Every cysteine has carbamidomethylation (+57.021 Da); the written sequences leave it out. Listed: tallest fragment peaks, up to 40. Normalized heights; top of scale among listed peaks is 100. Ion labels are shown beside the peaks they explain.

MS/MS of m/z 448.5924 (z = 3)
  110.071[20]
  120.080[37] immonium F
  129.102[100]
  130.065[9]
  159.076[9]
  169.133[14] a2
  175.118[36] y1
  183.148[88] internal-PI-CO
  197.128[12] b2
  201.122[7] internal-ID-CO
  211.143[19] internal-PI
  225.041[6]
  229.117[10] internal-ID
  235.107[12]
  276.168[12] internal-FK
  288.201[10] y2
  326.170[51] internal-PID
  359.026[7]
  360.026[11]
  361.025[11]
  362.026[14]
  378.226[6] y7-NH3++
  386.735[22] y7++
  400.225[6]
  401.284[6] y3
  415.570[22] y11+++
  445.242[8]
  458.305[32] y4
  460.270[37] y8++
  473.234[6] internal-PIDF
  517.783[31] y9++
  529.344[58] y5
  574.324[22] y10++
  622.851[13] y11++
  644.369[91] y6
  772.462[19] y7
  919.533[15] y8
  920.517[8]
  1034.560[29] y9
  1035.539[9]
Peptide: VPIDFKDAGLLR (confident)
PTMs: none
Formula: C62H102N16O17
Calculated mass: 1342.7609 Da
Error: -4.1 ppm
Bonds covered: 11 of 11
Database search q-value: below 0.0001
Protein: Small ribosomal subunit protein bS18 (rpsR, A0A0K2G8B0)
Observed mass: 1342.755 Da

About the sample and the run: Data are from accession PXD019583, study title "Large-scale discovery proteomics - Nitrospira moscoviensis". Sampled organism(s): Nitrospira moscoviensis. The sample: run type: fraction series; strain: M-1; genome: NZ_CP011801.1; material: cells; medium: NOB mineral salts medium with nitrite; setting: membrane bioreactor, steady state; extract: soluble protein fraction, high pH reversed-phase fractionated; fraction: high pH fraction 6. Digestion enzyme: trypsin. Instrument used: Q Exactive.